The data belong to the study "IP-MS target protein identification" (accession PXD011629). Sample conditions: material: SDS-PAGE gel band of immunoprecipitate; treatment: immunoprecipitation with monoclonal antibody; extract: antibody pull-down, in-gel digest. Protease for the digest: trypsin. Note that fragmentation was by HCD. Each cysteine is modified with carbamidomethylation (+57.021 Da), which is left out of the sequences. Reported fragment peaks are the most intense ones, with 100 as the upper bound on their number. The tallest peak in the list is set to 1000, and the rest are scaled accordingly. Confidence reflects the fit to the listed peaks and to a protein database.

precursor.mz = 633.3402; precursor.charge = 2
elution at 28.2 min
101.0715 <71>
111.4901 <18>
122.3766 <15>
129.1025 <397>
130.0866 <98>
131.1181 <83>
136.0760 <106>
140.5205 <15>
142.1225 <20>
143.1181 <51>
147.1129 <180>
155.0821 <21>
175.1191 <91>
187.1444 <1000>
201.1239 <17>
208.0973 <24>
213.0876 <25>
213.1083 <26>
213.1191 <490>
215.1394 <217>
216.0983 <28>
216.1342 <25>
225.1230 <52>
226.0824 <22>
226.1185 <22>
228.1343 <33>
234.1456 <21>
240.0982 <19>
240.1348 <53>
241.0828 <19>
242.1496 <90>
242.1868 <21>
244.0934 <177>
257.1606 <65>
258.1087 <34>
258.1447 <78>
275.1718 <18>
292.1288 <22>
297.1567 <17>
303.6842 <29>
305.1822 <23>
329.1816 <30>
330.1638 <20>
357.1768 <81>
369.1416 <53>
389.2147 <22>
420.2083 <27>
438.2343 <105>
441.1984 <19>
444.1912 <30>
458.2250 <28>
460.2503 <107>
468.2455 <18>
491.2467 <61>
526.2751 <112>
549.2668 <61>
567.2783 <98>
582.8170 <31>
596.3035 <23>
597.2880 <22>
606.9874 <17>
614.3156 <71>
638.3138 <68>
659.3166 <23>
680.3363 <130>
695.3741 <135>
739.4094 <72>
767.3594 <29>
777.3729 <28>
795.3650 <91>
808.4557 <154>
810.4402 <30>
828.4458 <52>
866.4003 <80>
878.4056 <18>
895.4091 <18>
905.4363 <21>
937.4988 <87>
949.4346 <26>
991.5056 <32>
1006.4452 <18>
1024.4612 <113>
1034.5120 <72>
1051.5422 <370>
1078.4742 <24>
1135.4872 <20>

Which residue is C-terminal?
Residue: lysine (K).

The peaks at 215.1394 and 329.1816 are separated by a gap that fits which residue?
Measured gap 114.0422 versus residue mass 114.0429: a match to asparagine (N).

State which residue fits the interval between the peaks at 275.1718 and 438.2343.
The observed gap, 163.0625, agrees with the residue mass of tyrosine (Y), 163.0633.

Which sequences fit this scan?
* TLNELKEYQK	99%

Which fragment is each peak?
101.0715 imm(Q)
129.1025 y1-H2O
130.0866 y1-NH3
136.0760 imm(Y)
147.1129 y1
187.1444 a2
215.1394 b2
216.0983 internal NE-CO
226.0824 internal NE-H2O
228.1343 internal LN
242.1868 internal LK
244.0934 internal NE
257.1606 y2-H2O
258.1447 y2-NH3
275.1718 y2
292.1288 internal YQ
329.1816 b3
357.1768 internal LNE
438.2343 y3
441.1984 b4-NH3
458.2250 b4
460.2503 y7-H2O^2
526.2751 y8^2
549.2668 y4-H2O
567.2783 y4
582.8170 y9^2
695.3741 y5
808.4557 y6
810.4402 b7-H2O
828.4458 b7
937.4988 y7
991.5056 b8
1034.5120 y8-NH3
1051.5422 y8
Likely interfering peptide: SKPGAAM(+15.99)VEM(+15.99)ADGYAVDR/3 at m/z 633.96, with y1 175.1191, b2 216.1342, y3 389.2147, b7 659.3166, y6 680.3363, y7 795.3650, y8 866.4003